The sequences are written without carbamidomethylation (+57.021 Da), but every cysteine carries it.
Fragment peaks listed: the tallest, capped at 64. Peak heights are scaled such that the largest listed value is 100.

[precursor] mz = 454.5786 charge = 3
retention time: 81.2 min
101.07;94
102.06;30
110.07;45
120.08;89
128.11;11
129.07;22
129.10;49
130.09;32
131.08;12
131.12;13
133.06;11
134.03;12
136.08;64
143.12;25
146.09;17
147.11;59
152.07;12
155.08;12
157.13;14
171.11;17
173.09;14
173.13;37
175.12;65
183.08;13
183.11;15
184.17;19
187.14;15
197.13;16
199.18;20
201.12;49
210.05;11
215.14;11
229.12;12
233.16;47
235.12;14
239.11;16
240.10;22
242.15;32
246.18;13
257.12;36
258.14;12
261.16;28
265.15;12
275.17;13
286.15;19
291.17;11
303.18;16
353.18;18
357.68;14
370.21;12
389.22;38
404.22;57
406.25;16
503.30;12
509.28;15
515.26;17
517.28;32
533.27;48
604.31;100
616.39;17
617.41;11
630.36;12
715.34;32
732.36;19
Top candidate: FLQQLQAETQR
Probability: 0.99
Next best: nothing close
Chemical formula: C59H96N18O19
Calculated mass: 1360.7099 Da
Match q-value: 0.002
Peak identities: imm Q 101.07 | imm E 102.06 | imm F 120.08 | y1 175.12 | a2 233.16 | b2 261.16 | y2-NH3 286.15 | y2 303.18 | y6-H2O^2 357.68 | int(LQQ) 370.21 | b3 389.22 | y3 404.22 | y4-H2O 515.26 | b4 517.28 | y4 533.27 | y5 604.31 | b5 630.36 | y6-NH3 715.34 | y6 732.36

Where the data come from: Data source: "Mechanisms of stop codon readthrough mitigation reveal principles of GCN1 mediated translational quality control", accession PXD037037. Organisms in this study: Caenorhabditis elegans and Homo sapiens. The protein sample was treated with trypsin for digestion. The fragmentation method was HCD, and the measurements were made on Q Exactive HF.